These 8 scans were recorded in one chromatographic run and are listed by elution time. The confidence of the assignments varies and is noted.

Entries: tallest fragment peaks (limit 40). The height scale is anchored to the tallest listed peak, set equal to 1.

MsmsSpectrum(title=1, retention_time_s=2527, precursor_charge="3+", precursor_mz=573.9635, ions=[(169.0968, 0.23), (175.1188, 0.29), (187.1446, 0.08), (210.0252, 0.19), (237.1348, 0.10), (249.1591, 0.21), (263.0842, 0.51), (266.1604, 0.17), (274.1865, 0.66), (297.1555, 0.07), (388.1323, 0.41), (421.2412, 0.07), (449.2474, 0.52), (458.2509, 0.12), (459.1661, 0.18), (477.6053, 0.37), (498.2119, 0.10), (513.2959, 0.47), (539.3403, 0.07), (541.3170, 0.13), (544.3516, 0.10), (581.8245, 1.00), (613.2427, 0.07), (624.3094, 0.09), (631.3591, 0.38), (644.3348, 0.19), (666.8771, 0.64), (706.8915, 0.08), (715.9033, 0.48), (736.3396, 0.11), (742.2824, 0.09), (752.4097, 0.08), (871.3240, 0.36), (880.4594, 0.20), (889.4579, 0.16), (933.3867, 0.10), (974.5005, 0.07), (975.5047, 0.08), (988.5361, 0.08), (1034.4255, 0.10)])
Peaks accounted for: 169.0968: int(PA), 175.1188: y1, 237.1348: int(VH), 263.0842: a2, 266.1604: int(HK), 274.1865: y2, 388.1323: b3, 449.2474: y8^2+, 459.1661: b4, 513.2959: y9^2+, 581.8245: y10^2+, 624.3094: int(PRPSGE), 631.3591: y11^2+, 644.3348: y6, 666.8771: y12^2+, 706.8915: y13-NH3^2+, 880.4594: y8-NH3
Top candidate: C[+39.9949]FPAVHKPRPSGEVR (confidence 70%)
Neutral mass: 1718.869 Da

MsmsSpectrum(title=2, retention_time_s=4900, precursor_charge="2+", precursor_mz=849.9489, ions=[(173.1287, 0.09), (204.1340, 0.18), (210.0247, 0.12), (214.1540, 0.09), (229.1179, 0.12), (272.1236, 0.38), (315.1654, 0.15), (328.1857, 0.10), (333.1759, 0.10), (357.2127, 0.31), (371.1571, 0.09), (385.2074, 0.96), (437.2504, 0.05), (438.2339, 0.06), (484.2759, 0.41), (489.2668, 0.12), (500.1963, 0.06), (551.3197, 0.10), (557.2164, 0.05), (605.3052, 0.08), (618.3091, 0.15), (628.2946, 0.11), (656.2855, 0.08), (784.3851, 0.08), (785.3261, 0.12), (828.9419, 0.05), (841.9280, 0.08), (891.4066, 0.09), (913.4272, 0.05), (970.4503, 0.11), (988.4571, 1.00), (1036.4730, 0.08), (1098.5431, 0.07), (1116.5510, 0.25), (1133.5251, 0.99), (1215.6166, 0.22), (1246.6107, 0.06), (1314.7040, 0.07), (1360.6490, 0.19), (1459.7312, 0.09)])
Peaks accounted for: 204.1340: y2, 229.1179: int(DL), 272.1236: b2, 315.1654: y3-H2O, 328.1857: int(DLV), 333.1759: y3, 357.2127: a3, 371.1571: int(PGTD), 385.2074: b3, 484.2759: b4, 489.2668: y5, 500.1963: int(PGTDE), 557.2164: int(PGTDEG), 618.3091: y6, 891.4066: y9, 970.4503: y10-H2O, 988.4571: y10, 1098.5431: y11-H2O, 1116.5510: y11, 1215.6166: y12
Top candidate: [+43.0058]-IDLVVKPGTDEGVEGK (confidence 90%)
Molecular formula: C73H123N19O27
Backbone bonds with an ion: 10 of 15
Neutral mass: 1697.883 Da

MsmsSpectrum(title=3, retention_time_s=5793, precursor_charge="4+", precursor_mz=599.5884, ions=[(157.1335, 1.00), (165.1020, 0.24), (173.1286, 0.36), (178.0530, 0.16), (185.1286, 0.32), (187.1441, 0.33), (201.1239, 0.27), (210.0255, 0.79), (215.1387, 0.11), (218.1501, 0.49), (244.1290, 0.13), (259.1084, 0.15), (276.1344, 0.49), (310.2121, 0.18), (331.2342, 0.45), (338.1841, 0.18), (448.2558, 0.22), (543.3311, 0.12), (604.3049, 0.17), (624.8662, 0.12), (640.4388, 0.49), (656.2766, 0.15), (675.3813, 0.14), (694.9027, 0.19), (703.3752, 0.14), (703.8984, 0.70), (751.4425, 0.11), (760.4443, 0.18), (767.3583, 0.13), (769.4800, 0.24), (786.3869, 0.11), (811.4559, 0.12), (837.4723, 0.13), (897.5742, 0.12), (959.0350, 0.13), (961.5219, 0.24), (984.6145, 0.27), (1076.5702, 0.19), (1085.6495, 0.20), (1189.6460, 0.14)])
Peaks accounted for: 157.1335: a2, 185.1286: b2, 187.1441: int(TL-CO), 201.1239: y2-NH3, 215.1387: int(TL), 218.1501: y2, 244.1290: int(SGV), 276.1344: int(FQ), 310.2121: int(PLV), 331.2342: y3, 543.3311: y10^2+, 604.3049: b6, 624.8662: y11^2+, 640.4388: y6, 675.3813: y12^2+, 694.9027: y13-H2O^2+, 703.3752: b7, 703.8984: y13^2+, 751.4425: y14-H2O^2+, 760.4443: y14^2+, 769.4800: y7, 837.4723: y16-H2O^2+, 897.5742: y8, 959.0350: y19-H2O^2+, 984.6145: y9, 1085.6495: y10
Top candidate: AIFQSGVATLGTYTSKEPLVIAK selected as M+1 (confidence 99%)
Molecular formula: C110H180N26O33
Backbone bonds with an ion: 14 of 22
Neutral mass: 2394.324 Da (M+1 peak)

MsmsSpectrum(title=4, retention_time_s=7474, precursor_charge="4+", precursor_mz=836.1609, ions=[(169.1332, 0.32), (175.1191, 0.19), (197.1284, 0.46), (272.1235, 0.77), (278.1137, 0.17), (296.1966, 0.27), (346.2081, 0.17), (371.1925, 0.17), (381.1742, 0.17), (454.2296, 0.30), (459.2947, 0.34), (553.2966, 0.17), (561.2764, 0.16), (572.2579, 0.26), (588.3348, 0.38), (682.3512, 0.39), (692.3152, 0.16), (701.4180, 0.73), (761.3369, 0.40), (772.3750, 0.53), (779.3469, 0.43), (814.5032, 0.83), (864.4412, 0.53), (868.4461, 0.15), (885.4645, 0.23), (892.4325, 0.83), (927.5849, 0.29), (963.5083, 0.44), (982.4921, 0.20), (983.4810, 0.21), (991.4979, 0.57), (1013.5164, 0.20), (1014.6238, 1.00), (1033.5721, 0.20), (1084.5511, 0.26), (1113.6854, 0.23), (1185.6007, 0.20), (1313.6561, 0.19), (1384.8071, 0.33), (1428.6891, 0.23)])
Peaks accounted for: 175.1191: y1, 772.3750: y6, 868.4461: y7-NH3, 885.4645: y7, 1013.5164: y8, 1084.5511: y9, 1185.6007: y10, 1313.6561: y11, 1428.6891: y12
Top candidate: RFEEMSIVPVVYNYWDQTAQIALHM[+15.9949]ER (confidence 40%)
Neutral mass: 3340.614 Da

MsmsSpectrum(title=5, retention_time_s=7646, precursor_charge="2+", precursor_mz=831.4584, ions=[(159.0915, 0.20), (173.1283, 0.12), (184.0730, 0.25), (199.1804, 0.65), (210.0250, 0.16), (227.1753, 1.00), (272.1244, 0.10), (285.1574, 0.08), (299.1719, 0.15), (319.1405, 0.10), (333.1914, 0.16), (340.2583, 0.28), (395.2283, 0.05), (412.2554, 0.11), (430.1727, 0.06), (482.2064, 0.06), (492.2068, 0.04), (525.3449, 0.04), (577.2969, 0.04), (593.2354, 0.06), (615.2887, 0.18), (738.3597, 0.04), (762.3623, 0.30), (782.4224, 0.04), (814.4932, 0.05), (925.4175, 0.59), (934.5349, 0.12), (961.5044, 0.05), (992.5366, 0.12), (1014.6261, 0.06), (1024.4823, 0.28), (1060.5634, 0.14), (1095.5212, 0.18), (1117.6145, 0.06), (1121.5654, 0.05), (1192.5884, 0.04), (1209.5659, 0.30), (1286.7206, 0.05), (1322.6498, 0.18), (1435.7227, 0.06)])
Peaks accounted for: 159.0915: imm. W, 199.1804: a2, 227.1753: b2, 285.1574: int(NAV), 299.1719: int(LNA), 333.1914: y2, 340.2583: b3, 412.2554: int(LLNA), 430.1727: int(FN[-17.0265]GQ), 615.2887: y5, 762.3623: y6, 925.4175: y7, 1024.4823: y8, 1095.5212: y9, 1209.5659: y10, 1322.6498: y11, 1435.7227: y12
Top candidate: LLLLNAVYFN[-17.0265]GQWK (confidence 45%); alternatively LLLLNAVYFNGQ[-17.0265]WK (confidence 25%)
Neutral mass: 1660.902 Da

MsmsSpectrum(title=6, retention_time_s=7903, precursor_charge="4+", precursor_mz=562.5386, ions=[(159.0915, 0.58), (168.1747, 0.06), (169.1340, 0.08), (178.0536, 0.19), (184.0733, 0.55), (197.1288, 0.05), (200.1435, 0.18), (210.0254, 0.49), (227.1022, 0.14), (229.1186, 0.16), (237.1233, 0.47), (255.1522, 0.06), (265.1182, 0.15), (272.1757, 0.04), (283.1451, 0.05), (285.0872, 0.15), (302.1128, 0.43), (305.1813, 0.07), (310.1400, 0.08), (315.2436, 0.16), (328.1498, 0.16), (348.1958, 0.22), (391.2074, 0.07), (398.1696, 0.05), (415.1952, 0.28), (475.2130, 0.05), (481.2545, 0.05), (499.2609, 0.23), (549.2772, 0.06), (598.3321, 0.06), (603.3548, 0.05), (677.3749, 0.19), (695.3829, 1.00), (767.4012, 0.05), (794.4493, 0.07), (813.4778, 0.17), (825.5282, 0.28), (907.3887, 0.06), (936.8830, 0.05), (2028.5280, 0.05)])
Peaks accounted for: 159.0915: imm. W, 169.1340: int(VP-CO), 197.1288: int(VP), 227.1022: int(PE), 229.1186: int(DL), 237.1233: a2, 265.1182: b2, 302.1128: int(WD), 305.1813: y3, 310.1400: int(PET-H2O), 328.1498: int(PET), 348.1958: y7^2+, 391.2074: int(PVGH), 415.1952: int(IWD), 481.2545: y5-H2O, 499.2609: y5, 549.2772: int(PVGHTG), 598.3321: y6, 677.3749: y7-H2O, 695.3829: y7, 794.4493: y8, 907.3887: b7-H2O
Top candidate: TYFPETWIWDLVPVGHTGK selected as M+1 (confidence 90%)
Molecular formula: C109H152N24O28
Backbone bonds with an ion: 6 of 18
Neutral mass: 2246.125 Da (M+1 peak)

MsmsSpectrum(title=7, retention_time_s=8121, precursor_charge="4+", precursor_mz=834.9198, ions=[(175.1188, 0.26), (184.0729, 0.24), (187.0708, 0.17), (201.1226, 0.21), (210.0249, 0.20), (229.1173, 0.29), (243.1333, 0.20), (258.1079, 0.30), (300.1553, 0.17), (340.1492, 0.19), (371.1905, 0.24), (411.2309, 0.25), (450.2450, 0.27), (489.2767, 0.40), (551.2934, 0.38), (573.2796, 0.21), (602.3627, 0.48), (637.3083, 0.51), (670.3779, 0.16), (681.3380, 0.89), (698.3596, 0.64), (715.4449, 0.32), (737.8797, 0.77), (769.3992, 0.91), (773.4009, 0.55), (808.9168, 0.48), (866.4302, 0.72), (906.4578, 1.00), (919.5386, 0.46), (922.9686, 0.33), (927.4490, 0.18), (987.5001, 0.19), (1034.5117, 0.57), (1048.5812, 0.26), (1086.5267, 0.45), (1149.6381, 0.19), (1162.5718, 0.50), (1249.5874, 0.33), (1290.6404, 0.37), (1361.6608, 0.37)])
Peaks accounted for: 175.1188: y1, 187.0708: int(AD), 201.1226: a2, 229.1173: b2, 243.1333: int(LE), 258.1079: int(DAA), 300.1553: int(LDA), 371.1905: int(LDAA), 450.2450: y4, 551.2934: y5, 573.2796: y10-NH3^2+, 637.3083: y11-NH3^2+, 670.3779: b6, 681.3380: y12^2+, 698.3596: y6, 737.8797: y13^2+, 769.3992: y7, 773.4009: y14^2+, 808.9168: y15^2+, 866.4302: y16^2+, 906.4578: y8, 922.9686: y17^2+, 987.5001: y18^2+, 1034.5117: y9, 1086.5267: b10, 1162.5718: y10, 1249.5874: b11, 1290.6404: y11, 1361.6608: y12
Top candidate: LDLSLQTEADYLELDAALAQQQHAFTGFAR selected as M+1 (confidence 99%)
Molecular formula: C148H227N39O49
Backbone bonds with an ion: 20 of 29
Protein match: Inter-alpha-trypsin inhibitor heavy chain H2 (LOC106609267, A0A1S3SG78)
Neutral mass: 3335.650 Da (M+1 peak)

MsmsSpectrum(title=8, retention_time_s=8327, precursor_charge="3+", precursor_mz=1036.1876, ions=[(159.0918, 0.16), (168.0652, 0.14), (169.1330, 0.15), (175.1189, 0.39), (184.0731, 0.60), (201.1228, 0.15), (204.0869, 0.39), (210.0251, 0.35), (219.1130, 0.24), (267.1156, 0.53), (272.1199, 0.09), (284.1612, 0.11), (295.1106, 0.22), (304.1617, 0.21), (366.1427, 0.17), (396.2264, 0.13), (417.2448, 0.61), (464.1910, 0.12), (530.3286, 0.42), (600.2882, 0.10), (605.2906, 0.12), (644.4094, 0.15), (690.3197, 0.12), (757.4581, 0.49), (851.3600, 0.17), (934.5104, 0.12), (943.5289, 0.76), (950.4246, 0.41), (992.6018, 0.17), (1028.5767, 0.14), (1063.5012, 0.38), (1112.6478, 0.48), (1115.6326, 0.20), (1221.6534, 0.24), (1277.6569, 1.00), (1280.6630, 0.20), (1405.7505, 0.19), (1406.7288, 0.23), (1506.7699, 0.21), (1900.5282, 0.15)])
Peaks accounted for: 159.0918: imm. W, 175.1189: y1, 201.1228: int(SL), 267.1156: a2, 295.1106: b2, 304.1617: y2, 366.1427: b3, 417.2448: y3, 464.1910: int(NYW), 530.3286: y4, 757.4581: y6, 943.5289: y7, 1277.6569: y10, 1506.7699: y12
Top candidate: YMAEEGKDLTLFSLTQGNYWNLLLER selected as M+2 (confidence 90%)
Molecular formula: C141H214N34O43S
Backbone bonds with an ion: 10 of 25
Protein match: Jeltraxin (JELT, C0HB21)
Neutral mass: 3105.541 Da (M+2 peak)

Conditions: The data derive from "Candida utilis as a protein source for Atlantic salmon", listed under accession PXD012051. The specimen is from Salmo salar. Sample details: material: blood plasma. The proteins had been digested by trypsin. Note that the instrument was Q Exactive.